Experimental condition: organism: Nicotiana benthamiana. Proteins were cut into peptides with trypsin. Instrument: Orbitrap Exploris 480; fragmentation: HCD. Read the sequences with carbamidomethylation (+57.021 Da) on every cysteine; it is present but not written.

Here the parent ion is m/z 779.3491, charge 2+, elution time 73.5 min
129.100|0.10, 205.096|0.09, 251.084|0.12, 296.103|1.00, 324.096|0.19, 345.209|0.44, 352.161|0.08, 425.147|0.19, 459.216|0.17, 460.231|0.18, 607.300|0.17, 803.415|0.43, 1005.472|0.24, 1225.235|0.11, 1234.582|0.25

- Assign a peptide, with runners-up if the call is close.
  CYTQSDPVFDPTK, probability 99%

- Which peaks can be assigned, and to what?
  129.100 is y1-H2O, 296.103 is a2, 324.096 is b2, 345.209 is y3, 425.147 is b3, 459.216 is int(DPVF), 460.231 is y4, 607.300 is y5, 803.415 is y7, 1005.472 is y9, 1234.582 is y11

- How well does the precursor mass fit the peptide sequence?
  The error is +1.2 ppm, given a calculated m/z of 779.3481.

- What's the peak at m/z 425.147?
  m/z 425.147 represents b3, namely the first 3 residues (CYT), charge 1+.

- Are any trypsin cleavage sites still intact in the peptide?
  No site was missed.